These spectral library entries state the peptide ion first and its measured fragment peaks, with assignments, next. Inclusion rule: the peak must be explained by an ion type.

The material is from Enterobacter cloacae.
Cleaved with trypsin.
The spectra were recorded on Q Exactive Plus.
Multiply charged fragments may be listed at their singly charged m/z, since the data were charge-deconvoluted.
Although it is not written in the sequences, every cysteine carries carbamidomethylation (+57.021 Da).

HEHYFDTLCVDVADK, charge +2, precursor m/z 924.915
[129.102,13%][y(1)-H2O] [130.087,7%][y(1)-NH3] [136.076,5%][Imm-Y] [147.113,20%][y(1)] [239.114,12%][a(2)] [249.099,17%][b(2)-H2O] [262.141,26%][y(2)] [267.109,58%][b(2)] [273.134,7%][HY-CO internal] [301.130,14%][HY internal]
[333.177,32%][y(3)] [375.135,10%][CVD internal] [386.159,48%][b(3)-H2O] [432.248,26%][y(4)] [547.276,17%][y(5)] [567.234,13%][b(4)] [646.348,7%][y(6)] [714.298,6%][b(5)] [806.379,11%][y(7)] [829.329,12%][b(6)]
[916.410,9%][precursor-NH3++] [919.464,7%][y(8)] [1020.508,12%][y(9)] [1043.460,14%][b(8)] [1135.529,11%][y(10)] [1203.488,11%][b(9)] [1282.597,40%][y(11)] [1417.593,70%][b(11)] [1445.669,18%][y(12)] [1446.684,22%][y(12) M+1]
[1582.729,100%][y(13)]
Estimated probability: 0.99

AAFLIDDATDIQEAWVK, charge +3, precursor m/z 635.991
[147.113,43%][y(1)] [159.092,53%][Imm-W] [246.181,32%][y(2)] [290.150,89%][b(3)] [375.239,23%][a(4)] [403.235,55%][b(4)] [432.262,34%][y(3)] [503.299,50%][y(4)] [632.343,88%][y(5)] [742.389,31%][y(6)-H2O]
[743.372,68%][y(6)-NH3] [760.400,100%][y(6)] [873.492,38%][y(7)] [1089.558,25%][y(9)]
Estimated probability: 0.99

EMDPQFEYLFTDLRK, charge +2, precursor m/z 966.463
[136.076,10%][Imm-Y] [198.124,8%][PQ-CO internal] [226.119,60%][PQ internal] [233.096,7%][a(2)] [243.080,11%][b(2)-H2O] [341.147,8%][DPQ internal] [358.107,10%][b(3)-H2O] [373.188,16%][PQF internal] [416.299,51%][y(3)] [502.231,20%][PQFE internal]
[531.326,10%][y(4)] [632.376,24%][y(5)] [665.293,6%][PQFEY internal] [778.910,82%][y(12)++] [779.423,79%][y(12)++ M+1] [892.530,41%][y(7)] [1055.590,71%][y(8)] [1184.635,68%][y(9)] [1331.703,100%][y(10)] [1441.747,19%][y(11)-H2O]
[1442.733,8%][y(11)-NH3] [1459.768,20%][y(11)] [1538.802,8%][y(12)-H2O] [1556.814,47%][y(12)]
Estimated probability: 0.99

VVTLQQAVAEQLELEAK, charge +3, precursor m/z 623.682
[129.102,18%][y(1)-H2O] [147.113,14%][y(1)] [171.150,70%][a(2)] [173.092,12%][AE-CO internal] [187.144,15%][TL-CO internal] [197.129,12%][TL-H2O internal] [199.144,41%][b(2)] [201.087,29%][AE internal] [201.124,14%][y(2)-NH3] [215.139,18%][TL internal]
[218.151,32%][y(2)] [242.150,13%][LQ internal] [243.135,15%][LE internal] [257.125,18%][QQ internal] [300.193,14%][b(3)] [343.199,15%][TLQ internal] [347.194,12%][y(3)] [460.277,40%][y(4)] [589.321,60%][y(5)] [669.396,50%][b(6)]
[702.405,58%][y(6)] [740.431,52%][b(7)] [813.437,28%][y(7)-NH3] [830.466,22%][y(7)] [959.509,44%][y(8)] [1030.542,100%][y(9)] [1129.614,27%][y(10)]
Estimated probability: 0.99

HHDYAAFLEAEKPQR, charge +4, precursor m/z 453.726
[136.076,74%][Imm-Y] [175.119,89%][y(1)] [400.232,73%][y(3)] [525.222,55%][a(4)] [528.328,41%][y(4)] [550.299,30%][y(9)-H2O++] [553.216,56%][b(4)] [624.253,41%][b(5)] [695.292,44%][b(6)] [728.405,61%][y(6)]
[839.441,63%][y(7)-H2O] [857.448,100%][y(7)] [970.541,43%][y(8)]
Estimated probability: 0.99